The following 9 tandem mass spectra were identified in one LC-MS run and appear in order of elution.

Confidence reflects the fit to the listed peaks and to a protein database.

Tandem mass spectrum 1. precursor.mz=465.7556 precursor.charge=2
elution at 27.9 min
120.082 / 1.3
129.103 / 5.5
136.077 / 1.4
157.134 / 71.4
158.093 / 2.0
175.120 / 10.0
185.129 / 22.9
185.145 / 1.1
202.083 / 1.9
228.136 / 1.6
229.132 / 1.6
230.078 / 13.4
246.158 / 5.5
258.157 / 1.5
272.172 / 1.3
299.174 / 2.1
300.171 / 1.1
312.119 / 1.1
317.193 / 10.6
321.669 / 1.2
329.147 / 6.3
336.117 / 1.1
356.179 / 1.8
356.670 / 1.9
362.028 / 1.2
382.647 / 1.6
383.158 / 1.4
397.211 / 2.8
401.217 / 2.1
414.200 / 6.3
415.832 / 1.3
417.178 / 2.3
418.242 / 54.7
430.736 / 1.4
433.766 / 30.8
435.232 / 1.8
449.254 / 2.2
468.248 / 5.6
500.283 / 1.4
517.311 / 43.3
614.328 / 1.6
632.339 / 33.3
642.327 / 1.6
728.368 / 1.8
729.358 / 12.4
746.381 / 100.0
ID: ALNDVTAAR
Confidence: confident
Modifications: none | Chemical formula: C38H67N13O14 | Bond coverage: 7 of 8
Assigned peaks:
120.082 / 1.3 [none]
129.103 / 5.5 [none]
136.077 / 1.4 [none]
157.134 / 71.4 [a2]
158.093 / 2.0 [y1-NH3]
175.120 / 10.0 [y1]
185.129 / 22.9 [b2]
185.145 / 1.1 [none]
202.083 / 1.9 [int(ND-CO)]
228.136 / 1.6 [int(LN)]
229.132 / 1.6 [y2-NH3]
230.078 / 13.4 [int(ND)]
246.158 / 5.5 [y2]
258.157 / 1.5 [none]
272.172 / 1.3 [none]
299.174 / 2.1 [b3]
300.171 / 1.1 [y3-NH3]
312.119 / 1.1 [none]
317.193 / 10.6 [y3]
321.669 / 1.2 [none]
329.147 / 6.3 [int(NDV)]
336.117 / 1.1 [none]
356.179 / 1.8 [none]
356.670 / 1.9 [none]
362.028 / 1.2 [none]
382.647 / 1.6 [none]
383.158 / 1.4 [none]
397.211 / 2.8 [none]
401.217 / 2.1 [y4-NH3]
414.200 / 6.3 [b4]
415.832 / 1.3 [none]
417.178 / 2.3 [none]
418.242 / 54.7 [y4]
430.736 / 1.4 [none]
433.766 / 30.8 [none]
435.232 / 1.8 [none]
449.254 / 2.2 [none]
468.248 / 5.6 [none]
500.283 / 1.4 [y5-NH3]
517.311 / 43.3 [y5]
614.328 / 1.6 [y6-H2O]
632.339 / 33.3 [y6]
642.327 / 1.6 [none]
728.368 / 1.8 [y7-H2O]
729.358 / 12.4 [y7-NH3]
746.381 / 100.0 [y7]

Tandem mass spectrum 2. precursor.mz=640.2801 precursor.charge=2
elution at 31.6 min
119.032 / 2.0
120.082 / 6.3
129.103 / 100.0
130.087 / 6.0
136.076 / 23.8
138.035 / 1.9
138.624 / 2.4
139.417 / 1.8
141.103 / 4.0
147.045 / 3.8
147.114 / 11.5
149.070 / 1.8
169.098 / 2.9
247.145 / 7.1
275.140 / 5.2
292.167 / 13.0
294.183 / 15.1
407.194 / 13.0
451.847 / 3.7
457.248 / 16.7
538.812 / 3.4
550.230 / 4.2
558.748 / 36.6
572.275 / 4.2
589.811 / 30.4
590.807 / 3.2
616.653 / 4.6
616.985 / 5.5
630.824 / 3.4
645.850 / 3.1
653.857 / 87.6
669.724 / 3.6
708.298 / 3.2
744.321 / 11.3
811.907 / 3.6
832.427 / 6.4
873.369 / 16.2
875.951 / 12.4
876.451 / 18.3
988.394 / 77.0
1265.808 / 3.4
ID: YKDEGN[Deamidated]DYFK
Confidence: confident
Modifications: deamidation on N6 | Chemical formula: C58H78N12O21 | Bond coverage: 8 of 9
Assigned peaks:
119.032 / 2.0 [none]
120.082 / 6.3 [immonium F]
129.103 / 100.0 [y1-H2O]
130.087 / 6.0 [y1-NH3]
136.076 / 23.8 [immonium Y]
138.035 / 1.9 [none]
138.624 / 2.4 [none]
139.417 / 1.8 [none]
141.103 / 4.0 [none]
147.045 / 3.8 [none]
147.114 / 11.5 [y1]
149.070 / 1.8 [none]
169.098 / 2.9 [none]
247.145 / 7.1 [none]
275.140 / 5.2 [b2-NH3]
292.167 / 13.0 [b2]
294.183 / 15.1 [y2]
407.194 / 13.0 [b3]
451.847 / 3.7 [none]
457.248 / 16.7 [y3]
538.812 / 3.4 [none]
550.230 / 4.2 [y9-NH3^2]
558.748 / 36.6 [y9^2]
572.275 / 4.2 [y4]
589.811 / 30.4 [none]
590.807 / 3.2 [none]
616.653 / 4.6 [none]
616.985 / 5.5 [none]
630.824 / 3.4 [none]
645.850 / 3.1 [none]
653.857 / 87.6 [none]
669.724 / 3.6 [none]
708.298 / 3.2 [none]
744.321 / 11.3 [y6]
811.907 / 3.6 [none]
832.427 / 6.4 [none]
873.369 / 16.2 [y7]
875.951 / 12.4 [none]
876.451 / 18.3 [none]
988.394 / 77.0 [y8]
1265.808 / 3.4 [none]

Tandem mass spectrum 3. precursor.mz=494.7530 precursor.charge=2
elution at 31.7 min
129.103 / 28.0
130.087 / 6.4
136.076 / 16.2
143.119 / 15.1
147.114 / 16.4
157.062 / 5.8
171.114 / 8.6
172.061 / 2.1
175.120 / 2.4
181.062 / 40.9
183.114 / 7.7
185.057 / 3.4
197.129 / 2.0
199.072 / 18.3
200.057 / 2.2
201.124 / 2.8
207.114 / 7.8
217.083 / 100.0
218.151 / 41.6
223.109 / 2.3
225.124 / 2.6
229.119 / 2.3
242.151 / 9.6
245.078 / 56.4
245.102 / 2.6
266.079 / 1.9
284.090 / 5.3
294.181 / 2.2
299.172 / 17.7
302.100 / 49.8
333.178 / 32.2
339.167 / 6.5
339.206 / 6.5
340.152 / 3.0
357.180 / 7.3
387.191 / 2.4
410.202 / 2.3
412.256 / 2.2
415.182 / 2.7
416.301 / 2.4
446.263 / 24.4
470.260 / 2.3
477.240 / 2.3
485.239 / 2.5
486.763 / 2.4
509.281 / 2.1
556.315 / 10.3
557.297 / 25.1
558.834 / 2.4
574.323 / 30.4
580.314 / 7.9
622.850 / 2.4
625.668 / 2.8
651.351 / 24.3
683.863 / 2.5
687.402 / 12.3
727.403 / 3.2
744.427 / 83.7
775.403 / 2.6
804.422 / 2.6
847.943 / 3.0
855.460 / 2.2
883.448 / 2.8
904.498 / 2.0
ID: DEGLQIDAK
Confidence: confident
Modifications: none | Chemical formula: C41H69N11O17 | Bond coverage: 7 of 8
Assigned peaks:
129.103 / 28.0 [y1-H2O]
130.087 / 6.4 [y1-NH3]
136.076 / 16.2 [none]
143.119 / 15.1 [int(GL-CO)]
147.114 / 16.4 [y1]
157.062 / 5.8 [none]
171.114 / 8.6 [int(GL)]
172.061 / 2.1 [none]
175.120 / 2.4 [none]
181.062 / 40.9 [none]
183.114 / 7.7 [none]
185.057 / 3.4 [none]
197.129 / 2.0 [none]
199.072 / 18.3 [none]
200.057 / 2.2 [none]
201.124 / 2.8 [y2-NH3]
207.114 / 7.8 [none]
217.083 / 100.0 [a2]
218.151 / 41.6 [y2]
223.109 / 2.3 [none]
225.124 / 2.6 [none]
229.119 / 2.3 [int(ID)]
242.151 / 9.6 [int(LQ)]
245.078 / 56.4 [b2]
245.102 / 2.6 [none]
266.079 / 1.9 [none]
284.090 / 5.3 [b3-H2O]
294.181 / 2.2 [none]
299.172 / 17.7 [int(GLQ)]
302.100 / 49.8 [b3]
333.178 / 32.2 [y3]
339.167 / 6.5 [none]
339.206 / 6.5 [none]
340.152 / 3.0 [none]
357.180 / 7.3 [int(QID)]
387.191 / 2.4 [a4]
410.202 / 2.3 [none]
412.256 / 2.2 [int(GLQI)]
415.182 / 2.7 [b4]
416.301 / 2.4 [none]
446.263 / 24.4 [y4]
470.260 / 2.3 [int(LQID)]
477.240 / 2.3 [none]
485.239 / 2.5 [none]
486.763 / 2.4 [none]
509.281 / 2.1 [none]
556.315 / 10.3 [y5-H2O]
557.297 / 25.1 [y5-NH3]
558.834 / 2.4 [none]
574.323 / 30.4 [y5]
580.314 / 7.9 [none]
622.850 / 2.4 [none]
625.668 / 2.8 [none]
651.351 / 24.3 [none]
683.863 / 2.5 [none]
687.402 / 12.3 [y6]
727.403 / 3.2 [y7-NH3]
744.427 / 83.7 [y7]
775.403 / 2.6 [none]
804.422 / 2.6 [none]
847.943 / 3.0 [none]
855.460 / 2.2 [y8-H2O]
883.448 / 2.8 [none]
904.498 / 2.0 [none]

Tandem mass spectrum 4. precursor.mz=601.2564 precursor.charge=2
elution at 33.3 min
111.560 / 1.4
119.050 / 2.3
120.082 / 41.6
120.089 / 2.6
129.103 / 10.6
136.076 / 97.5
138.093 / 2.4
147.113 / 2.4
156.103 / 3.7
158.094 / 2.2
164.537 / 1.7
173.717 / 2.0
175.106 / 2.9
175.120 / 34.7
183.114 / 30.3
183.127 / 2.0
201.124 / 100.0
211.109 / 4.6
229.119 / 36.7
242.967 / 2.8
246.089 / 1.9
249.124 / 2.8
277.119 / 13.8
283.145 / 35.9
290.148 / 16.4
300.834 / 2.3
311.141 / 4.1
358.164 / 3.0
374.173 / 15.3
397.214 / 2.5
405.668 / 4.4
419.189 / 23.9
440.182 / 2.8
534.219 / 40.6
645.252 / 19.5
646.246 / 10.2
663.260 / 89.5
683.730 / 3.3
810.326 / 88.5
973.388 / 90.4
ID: EVYFEDEDR
Confidence: confident
Modifications: none | Chemical formula: C52H72N12O21 | Bond coverage: 7 of 8
Assigned peaks:
111.560 / 1.4 [none]
119.050 / 2.3 [none]
120.082 / 41.6 [immonium F]
120.089 / 2.6 [none]
129.103 / 10.6 [none]
136.076 / 97.5 [immonium Y]
138.093 / 2.4 [none]
147.113 / 2.4 [none]
156.103 / 3.7 [none]
158.094 / 2.2 [y1-NH3]
164.537 / 1.7 [none]
173.717 / 2.0 [none]
175.106 / 2.9 [none]
175.120 / 34.7 [y1]
183.114 / 30.3 [none]
183.127 / 2.0 [none]
201.124 / 100.0 [a2]
211.109 / 4.6 [b2-H2O]
229.119 / 36.7 [b2]
242.967 / 2.8 [none]
246.089 / 1.9 [none]
249.124 / 2.8 [int(FE-CO)]
277.119 / 13.8 [int(FE)]
283.145 / 35.9 [int(YF-CO)]
290.148 / 16.4 [y2]
300.834 / 2.3 [none]
311.141 / 4.1 [int(YF)]
358.164 / 3.0 [none]
374.173 / 15.3 [b3-H2O]
397.214 / 2.5 [none]
405.668 / 4.4 [y6^2]
419.189 / 23.9 [y3]
440.182 / 2.8 [int(YFE)]
534.219 / 40.6 [y4]
645.252 / 19.5 [y5-H2O]
646.246 / 10.2 [none]
663.260 / 89.5 [y5]
683.730 / 3.3 [none]
810.326 / 88.5 [y6]
973.388 / 90.4 [y7]

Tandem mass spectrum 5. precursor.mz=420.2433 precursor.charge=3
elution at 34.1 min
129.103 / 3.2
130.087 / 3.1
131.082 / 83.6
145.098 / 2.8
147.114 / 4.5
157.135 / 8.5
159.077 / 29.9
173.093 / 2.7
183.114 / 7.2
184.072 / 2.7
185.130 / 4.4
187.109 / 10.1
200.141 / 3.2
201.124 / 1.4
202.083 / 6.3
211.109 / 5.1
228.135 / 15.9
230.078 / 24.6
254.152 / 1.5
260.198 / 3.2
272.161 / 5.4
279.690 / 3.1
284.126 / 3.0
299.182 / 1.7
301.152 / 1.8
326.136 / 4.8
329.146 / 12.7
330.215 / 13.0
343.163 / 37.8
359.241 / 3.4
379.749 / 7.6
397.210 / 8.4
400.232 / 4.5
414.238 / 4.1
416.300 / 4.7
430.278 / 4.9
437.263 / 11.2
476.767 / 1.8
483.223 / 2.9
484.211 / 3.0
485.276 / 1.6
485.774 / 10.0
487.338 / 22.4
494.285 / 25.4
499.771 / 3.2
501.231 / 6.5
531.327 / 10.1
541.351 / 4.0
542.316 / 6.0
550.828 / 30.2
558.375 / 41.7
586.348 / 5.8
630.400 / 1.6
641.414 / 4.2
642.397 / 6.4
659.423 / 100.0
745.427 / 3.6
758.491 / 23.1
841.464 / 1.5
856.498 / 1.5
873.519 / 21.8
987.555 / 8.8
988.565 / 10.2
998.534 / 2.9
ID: SALNDVTAARKL
Confidence: confident
Modifications: none | Chemical formula: C53H95N17O18 | Bond coverage: 10 of 11
Assigned peaks:
129.103 / 3.2 [none]
130.087 / 3.1 [none]
131.082 / 83.6 [a2]
145.098 / 2.8 [int(TA-CO)]
147.114 / 4.5 [none]
157.135 / 8.5 [int(AL-CO)]
159.077 / 29.9 [b2]
173.093 / 2.7 [int(TA)]
183.114 / 7.2 [int(VT-H2O)]
184.072 / 2.7 [none]
185.130 / 4.4 [int(AL)]
187.109 / 10.1 [none]
200.141 / 3.2 [y3-NH3^2]
201.124 / 1.4 [int(VT)]
202.083 / 6.3 [int(ND-CO)]
211.109 / 5.1 [none]
228.135 / 15.9 [int(LN)]
230.078 / 24.6 [int(ND)]
254.152 / 1.5 [b3-H2O]
260.198 / 3.2 [y2]
272.161 / 5.4 [b3]
279.690 / 3.1 [y5^2]
284.126 / 3.0 [none]
299.182 / 1.7 [int(AAR)]
301.152 / 1.8 [none]
326.136 / 4.8 [none]
329.146 / 12.7 [int(NDV)]
330.215 / 13.0 [y6^2]
343.163 / 37.8 [int(LND)]
359.241 / 3.4 [none]
379.749 / 7.6 [y7^2]
397.210 / 8.4 [none]
400.232 / 4.5 [int(TAAR)]
414.238 / 4.1 [parent-H2O^3]
416.300 / 4.7 [y3]
430.278 / 4.9 [none]
437.263 / 11.2 [y8^2]
476.767 / 1.8 [none]
483.223 / 2.9 [b5-H2O]
484.211 / 3.0 [none]
485.276 / 1.6 [y9-H2O^2]
485.774 / 10.0 [y9-NH3^2]
487.338 / 22.4 [y4]
494.285 / 25.4 [y9^2]
499.771 / 3.2 [none]
501.231 / 6.5 [b5]
531.327 / 10.1 [none]
541.351 / 4.0 [y5-NH3]
542.316 / 6.0 [y10-NH3^2]
550.828 / 30.2 [y10^2]
558.375 / 41.7 [y5]
586.348 / 5.8 [y11^2]
630.400 / 1.6 [none]
641.414 / 4.2 [y6-H2O]
642.397 / 6.4 [y6-NH3]
659.423 / 100.0 [y6]
745.427 / 3.6 [none]
758.491 / 23.1 [y7]
841.464 / 1.5 [none]
856.498 / 1.5 [y8-NH3]
873.519 / 21.8 [y8]
987.555 / 8.8 [y9]
988.565 / 10.2 [y9 iso1]
998.534 / 2.9 [none]

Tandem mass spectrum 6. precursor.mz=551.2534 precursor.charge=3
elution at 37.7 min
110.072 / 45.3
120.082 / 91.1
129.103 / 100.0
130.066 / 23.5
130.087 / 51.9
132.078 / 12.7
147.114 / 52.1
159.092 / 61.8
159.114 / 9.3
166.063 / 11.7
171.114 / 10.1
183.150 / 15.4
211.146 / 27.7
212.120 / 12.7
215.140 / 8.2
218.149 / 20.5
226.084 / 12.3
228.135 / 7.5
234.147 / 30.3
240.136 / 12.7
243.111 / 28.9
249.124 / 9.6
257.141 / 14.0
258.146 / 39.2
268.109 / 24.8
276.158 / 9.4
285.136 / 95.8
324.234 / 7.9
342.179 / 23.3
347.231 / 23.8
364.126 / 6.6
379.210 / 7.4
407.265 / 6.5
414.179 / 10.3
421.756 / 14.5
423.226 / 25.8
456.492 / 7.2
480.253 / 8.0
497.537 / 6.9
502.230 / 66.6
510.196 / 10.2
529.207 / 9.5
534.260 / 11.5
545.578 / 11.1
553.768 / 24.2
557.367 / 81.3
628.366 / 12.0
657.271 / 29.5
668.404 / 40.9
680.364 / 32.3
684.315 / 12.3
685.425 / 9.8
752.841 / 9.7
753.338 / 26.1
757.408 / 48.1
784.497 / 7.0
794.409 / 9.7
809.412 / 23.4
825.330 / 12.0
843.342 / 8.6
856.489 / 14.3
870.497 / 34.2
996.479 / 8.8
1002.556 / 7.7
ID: FHEDQWEKEFEK
Confidence: confident
Modifications: none | Chemical formula: C76H102N18O24 | Bond coverage: 10 of 11
Assigned peaks:
110.072 / 45.3 [immonium H]
120.082 / 91.1 [immonium F]
129.103 / 100.0 [y1-H2O]
130.066 / 23.5 [y2-NH3^2]
130.087 / 51.9 [y1-NH3]
132.078 / 12.7 [none]
147.114 / 52.1 [y1]
159.092 / 61.8 [immonium W]
159.114 / 9.3 [none]
166.063 / 11.7 [none]
171.114 / 10.1 [none]
183.150 / 15.4 [none]
211.146 / 27.7 [none]
212.120 / 12.7 [y3^2]
215.140 / 8.2 [none]
218.149 / 20.5 [none]
226.084 / 12.3 [none]
228.135 / 7.5 [none]
234.147 / 30.3 [none]
240.136 / 12.7 [none]
243.111 / 28.9 [none]
249.124 / 9.6 [none]
257.141 / 14.0 [a2]
258.146 / 39.2 [y2-H2O]
268.109 / 24.8 [none]
276.158 / 9.4 [y2]
285.136 / 95.8 [b2]
324.234 / 7.9 [none]
342.179 / 23.3 [none]
347.231 / 23.8 [none]
364.126 / 6.6 [none]
379.210 / 7.4 [none]
407.265 / 6.5 [none]
414.179 / 10.3 [b3]
421.756 / 14.5 [none]
423.226 / 25.8 [y3]
456.492 / 7.2 [none]
480.253 / 8.0 [none]
497.537 / 6.9 [none]
502.230 / 66.6 [y11^3]
510.196 / 10.2 [int(HEDQ)]
529.207 / 9.5 [b4]
534.260 / 11.5 [y4-H2O]
545.578 / 11.1 [parent-NH3^3]
553.768 / 24.2 [y8-NH3^2]
557.367 / 81.3 [none]
628.366 / 12.0 [none]
657.271 / 29.5 [b5]
668.404 / 40.9 [none]
680.364 / 32.3 [y5]
684.315 / 12.3 [y10^2]
685.425 / 9.8 [none]
752.841 / 9.7 [y11^2]
753.338 / 26.1 [none]
757.408 / 48.1 [none]
784.497 / 7.0 [none]
794.409 / 9.7 [none]
809.412 / 23.4 [y6]
825.330 / 12.0 [b6-H2O]
843.342 / 8.6 [b6]
856.489 / 14.3 [none]
870.497 / 34.2 [none]
996.479 / 8.8 [none]
1002.556 / 7.7 [none]

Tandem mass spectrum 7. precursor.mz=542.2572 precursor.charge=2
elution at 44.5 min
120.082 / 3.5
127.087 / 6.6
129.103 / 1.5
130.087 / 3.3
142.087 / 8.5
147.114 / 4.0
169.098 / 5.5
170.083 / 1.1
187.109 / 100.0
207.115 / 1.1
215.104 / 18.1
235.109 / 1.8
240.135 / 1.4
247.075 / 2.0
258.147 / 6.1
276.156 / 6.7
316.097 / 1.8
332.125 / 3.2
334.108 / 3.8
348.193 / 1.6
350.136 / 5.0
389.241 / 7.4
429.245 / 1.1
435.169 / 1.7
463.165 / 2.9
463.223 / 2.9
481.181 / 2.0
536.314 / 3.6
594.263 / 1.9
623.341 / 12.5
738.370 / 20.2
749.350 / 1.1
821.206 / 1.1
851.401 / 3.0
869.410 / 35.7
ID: DVMDSFLEK
Confidence: confident
Modifications: none | Chemical formula: C47H74N10O17S | Bond coverage: 7 of 8
Assigned peaks:
120.082 / 3.5 [immonium F]
127.087 / 6.6 [none]
129.103 / 1.5 [y1-H2O]
130.087 / 3.3 [y1-NH3]
142.087 / 8.5 [none]
147.114 / 4.0 [y1]
169.098 / 5.5 [none]
170.083 / 1.1 [none]
187.109 / 100.0 [a2]
207.115 / 1.1 [int(SF-CO)]
215.104 / 18.1 [b2]
235.109 / 1.8 [int(SF)]
240.135 / 1.4 [none]
247.075 / 2.0 [int(MD)]
258.147 / 6.1 [y2-H2O]
276.156 / 6.7 [y2]
316.097 / 1.8 [int(MDS-H2O)]
332.125 / 3.2 [int(DSF-H2O)]
334.108 / 3.8 [int(MDS)]
348.193 / 1.6 [int(SFL)]
350.136 / 5.0 [int(DSF)]
389.241 / 7.4 [y3]
429.245 / 1.1 [none]
435.169 / 1.7 [none]
463.165 / 2.9 [none]
463.223 / 2.9 [int(DSFL)]
481.181 / 2.0 [int(MDSF)]
536.314 / 3.6 [y4]
594.263 / 1.9 [none]
623.341 / 12.5 [y5]
738.370 / 20.2 [y6]
749.350 / 1.1 [none]
821.206 / 1.1 [none]
851.401 / 3.0 [y7-H2O]
869.410 / 35.7 [y7]

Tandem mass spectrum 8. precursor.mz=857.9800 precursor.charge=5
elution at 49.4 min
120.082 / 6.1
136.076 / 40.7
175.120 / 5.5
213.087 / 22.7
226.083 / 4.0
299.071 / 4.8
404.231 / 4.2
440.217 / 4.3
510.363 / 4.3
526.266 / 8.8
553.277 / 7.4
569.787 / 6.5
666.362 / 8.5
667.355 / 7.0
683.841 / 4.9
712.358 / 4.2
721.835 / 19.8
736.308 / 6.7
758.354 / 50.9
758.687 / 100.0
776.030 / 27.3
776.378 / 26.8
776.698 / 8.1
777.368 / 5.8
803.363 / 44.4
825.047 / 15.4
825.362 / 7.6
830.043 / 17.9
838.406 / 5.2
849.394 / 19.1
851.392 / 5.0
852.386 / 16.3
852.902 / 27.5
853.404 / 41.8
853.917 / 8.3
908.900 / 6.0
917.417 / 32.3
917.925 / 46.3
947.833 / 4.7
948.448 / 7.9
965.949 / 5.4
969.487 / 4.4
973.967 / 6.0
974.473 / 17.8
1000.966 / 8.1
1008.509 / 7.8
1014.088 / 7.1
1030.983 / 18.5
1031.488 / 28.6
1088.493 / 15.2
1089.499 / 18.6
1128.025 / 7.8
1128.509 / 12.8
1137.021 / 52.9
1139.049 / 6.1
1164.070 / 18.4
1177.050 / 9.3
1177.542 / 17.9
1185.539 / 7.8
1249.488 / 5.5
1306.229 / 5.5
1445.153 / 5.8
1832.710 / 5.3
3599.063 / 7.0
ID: [Acetyl]-VMFGETPSWDLEQKYC[Carbamidomethyl]PDNLEVYFEDEDRAELYR
Confidence: fairly confident
Modifications: acetylation on the N-terminus and carbamidomethylation on C16 | Chemical formula: C191H273N45O64S2 | Bond coverage: 11 of 33
Assigned peaks:
120.082 / 6.1 [immonium F]
136.076 / 40.7 [immonium Y]
175.120 / 5.5 [y1]
213.087 / 22.7 [none]
226.083 / 4.0 [none]
299.071 / 4.8 [none]
404.231 / 4.2 [y6^2]
440.217 / 4.3 [int(PDNL)]
510.363 / 4.3 [none]
526.266 / 8.8 [y8^2]
553.277 / 7.4 [none]
569.787 / 6.5 [none]
666.362 / 8.5 [none]
667.355 / 7.0 [none]
683.841 / 4.9 [none]
712.358 / 4.2 [none]
721.835 / 19.8 [y11^2]
736.308 / 6.7 [none]
758.354 / 50.9 [y18^3]
758.687 / 100.0 [y18^3 iso1]
776.030 / 27.3 [none]
776.378 / 26.8 [none]
776.698 / 8.1 [none]
777.368 / 5.8 [none]
803.363 / 44.4 [y12^2]
825.047 / 15.4 [none]
825.362 / 7.6 [none]
830.043 / 17.9 [none]
838.406 / 5.2 [none]
849.394 / 19.1 [none]
851.392 / 5.0 [none]
852.386 / 16.3 [none]
852.902 / 27.5 [y13^2]
853.404 / 41.8 [y13^2 iso1]
853.917 / 8.3 [none]
908.900 / 6.0 [y14-NH3^2]
917.417 / 32.3 [y14^2]
917.925 / 46.3 [y14^2 iso1]
947.833 / 4.7 [none]
948.448 / 7.9 [none]
965.949 / 5.4 [none]
969.487 / 4.4 [none]
973.967 / 6.0 [y15^2]
974.473 / 17.8 [none]
1000.966 / 8.1 [none]
1008.509 / 7.8 [none]
1014.088 / 7.1 [none]
1030.983 / 18.5 [y16^2]
1031.488 / 28.6 [y16^2 iso1]
1088.493 / 15.2 [y17^2]
1089.499 / 18.6 [none]
1128.025 / 7.8 [y18-H2O^2]
1128.509 / 12.8 [y18-NH3^2]
1137.021 / 52.9 [y18^2]
1139.049 / 6.1 [none]
1164.070 / 18.4 [none]
1177.050 / 9.3 [none]
1177.542 / 17.9 [none]
1185.539 / 7.8 [none]
1249.488 / 5.5 [none]
1306.229 / 5.5 [none]
1445.153 / 5.8 [none]
1832.710 / 5.3 [none]
3599.063 / 7.0 [none]

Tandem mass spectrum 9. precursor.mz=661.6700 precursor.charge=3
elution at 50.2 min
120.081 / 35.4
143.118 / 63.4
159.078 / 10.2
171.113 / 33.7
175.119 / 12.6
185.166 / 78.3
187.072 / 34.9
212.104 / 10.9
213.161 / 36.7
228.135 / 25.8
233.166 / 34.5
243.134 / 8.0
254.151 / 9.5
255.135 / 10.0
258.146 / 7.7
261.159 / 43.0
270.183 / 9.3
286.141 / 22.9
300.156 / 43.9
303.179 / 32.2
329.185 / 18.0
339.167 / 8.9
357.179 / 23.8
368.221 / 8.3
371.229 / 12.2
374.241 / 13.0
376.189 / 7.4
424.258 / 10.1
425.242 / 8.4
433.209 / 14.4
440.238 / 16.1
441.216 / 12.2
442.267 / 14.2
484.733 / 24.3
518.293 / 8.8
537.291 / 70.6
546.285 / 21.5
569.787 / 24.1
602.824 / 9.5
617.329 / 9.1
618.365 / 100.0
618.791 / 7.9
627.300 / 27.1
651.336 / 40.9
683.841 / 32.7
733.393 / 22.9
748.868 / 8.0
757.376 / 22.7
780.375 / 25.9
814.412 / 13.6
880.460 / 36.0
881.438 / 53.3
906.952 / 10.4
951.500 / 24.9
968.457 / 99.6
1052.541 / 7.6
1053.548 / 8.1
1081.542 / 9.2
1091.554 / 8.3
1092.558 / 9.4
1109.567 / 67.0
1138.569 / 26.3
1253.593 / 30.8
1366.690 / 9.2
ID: GLGELFLDGLSTENPHGAR
Confidence: confident
Modifications: none | Chemical formula: C86H135N25O29 | Bond coverage: 16 of 18
Assigned peaks:
120.081 / 35.4 [immonium F]
143.118 / 63.4 [a2]
159.078 / 10.2 [int(GE-CO)]
171.113 / 33.7 [b2]
175.119 / 12.6 [y1]
185.166 / 78.3 [none]
187.072 / 34.9 [int(GE)]
212.104 / 10.9 [int(NP)]
213.161 / 36.7 [none]
228.135 / 25.8 [b3]
233.166 / 34.5 [int(LF-CO)]
243.134 / 8.0 [int(EL)]
254.151 / 9.5 [none]
255.135 / 10.0 [none]
258.146 / 7.7 [int(GLS)]
261.159 / 43.0 [int(LF)]
270.183 / 9.3 [none]
286.141 / 22.9 [int(LDG)]
300.156 / 43.9 [int(LGE)]
303.179 / 32.2 [y3]
329.185 / 18.0 [a4]
339.167 / 8.9 [b4-H2O]
357.179 / 23.8 [b4]
368.221 / 8.3 [none]
371.229 / 12.2 [none]
374.241 / 13.0 [none]
376.189 / 7.4 [int(FLD)]
424.258 / 10.1 [none]
425.242 / 8.4 [none]
433.209 / 14.4 [int(FLDG)]
440.238 / 16.1 [y4]
441.216 / 12.2 [y8^2]
442.267 / 14.2 [none]
484.733 / 24.3 [y9^2]
518.293 / 8.8 [none]
537.291 / 70.6 [y5]
546.285 / 21.5 [none]
569.787 / 24.1 [y11^2]
602.824 / 9.5 [none]
617.329 / 9.1 [b6]
618.365 / 100.0 [none]
618.791 / 7.9 [y12-NH3^2]
627.300 / 27.1 [y12^2]
651.336 / 40.9 [y6]
683.841 / 32.7 [y13^2]
733.393 / 22.9 [none]
748.868 / 8.0 [y14-NH3^2]
757.376 / 22.7 [y14^2]
780.375 / 25.9 [y7]
814.412 / 13.6 [none]
880.460 / 36.0 [none]
881.438 / 53.3 [none]
906.952 / 10.4 [y17^2]
951.500 / 24.9 [none]
968.457 / 99.6 [y9]
1052.541 / 7.6 [none]
1053.548 / 8.1 [none]
1081.542 / 9.2 [y10]
1091.554 / 8.3 [none]
1092.558 / 9.4 [none]
1109.567 / 67.0 [none]
1138.569 / 26.3 [y11]
1253.593 / 30.8 [y12]
1366.690 / 9.2 [none]

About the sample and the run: Taxon: Homo sapiens. MS/MS fragmentation: HCD.